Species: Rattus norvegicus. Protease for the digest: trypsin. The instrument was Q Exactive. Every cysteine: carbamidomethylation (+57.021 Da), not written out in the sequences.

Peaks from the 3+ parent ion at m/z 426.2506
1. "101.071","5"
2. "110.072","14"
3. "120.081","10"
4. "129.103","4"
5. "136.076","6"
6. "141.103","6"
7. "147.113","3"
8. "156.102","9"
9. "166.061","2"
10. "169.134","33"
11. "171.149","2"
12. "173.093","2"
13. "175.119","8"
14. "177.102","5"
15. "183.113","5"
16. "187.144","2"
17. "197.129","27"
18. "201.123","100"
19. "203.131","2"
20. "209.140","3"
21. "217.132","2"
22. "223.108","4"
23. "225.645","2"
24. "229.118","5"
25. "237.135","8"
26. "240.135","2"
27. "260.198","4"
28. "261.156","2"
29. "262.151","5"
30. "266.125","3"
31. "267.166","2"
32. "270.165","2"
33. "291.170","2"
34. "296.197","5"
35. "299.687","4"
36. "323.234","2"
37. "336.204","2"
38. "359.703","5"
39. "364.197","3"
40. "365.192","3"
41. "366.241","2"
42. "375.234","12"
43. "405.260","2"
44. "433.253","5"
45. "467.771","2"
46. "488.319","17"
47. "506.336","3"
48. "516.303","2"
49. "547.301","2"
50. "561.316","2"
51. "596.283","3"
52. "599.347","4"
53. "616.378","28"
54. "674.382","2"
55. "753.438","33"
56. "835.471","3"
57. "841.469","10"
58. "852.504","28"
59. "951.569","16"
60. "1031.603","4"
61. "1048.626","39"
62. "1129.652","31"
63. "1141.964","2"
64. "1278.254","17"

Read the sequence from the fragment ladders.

Precursor m/z 426.2506 at 3+ works out to 1275.730 Da neutral mass.

Start at 19.018 (water plus a proton) and follow the y series from the C-terminus:
y1 175.119: +156.101 = R
y2 262.151: +87.032 = S
y3 375.234: +113.083 = L/I
y4 488.319: +113.085 = L/I
y5 616.378: +128.059 = Q
y6 753.438: +137.060 = H
y7 852.504: +99.066 = V
y8 951.569: +99.065 = V
y9 1048.626: +97.057 = P
Last y -> MH+ (whole peptide): 228.11 = a gap, perhaps D + L/I, or E + V, or M + P

The steps fix {228.11}PVVHQLLSR, where a mass stands for residues that they leave open. Leu and Ile weigh the same, so both are written L.

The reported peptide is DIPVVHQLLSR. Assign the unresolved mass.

Gap 228.11 -> DI (228.111)
The whole peptide comes to 1275.730 Da, against 1275.730 measured.

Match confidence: 0.99
Explained peaks:
mz,ion
101.07,imm(Q)
110.07,imm(H)
169.13,internal-PV-CO
175.12,y1
197.13,internal-PV
201.12,a2
209.14,internal-VH-CO
229.12,b2
237.14,internal-VH
262.15,y2
266.13,internal-HQ
296.20,internal-PVV
299.69,y5-H2O²⁺
336.20,internal-VVH
365.19,internal-VHQ
375.23,y3
433.25,internal-PVVH
488.32,y4
516.30,y9-NH3²⁺
561.32,internal-PVVHQ
599.35,y5-NH3
616.38,y5
753.44,y6
835.47,y7-NH3
852.50,y7
951.57,y8
1031.60,y9-NH3
1048.63,y9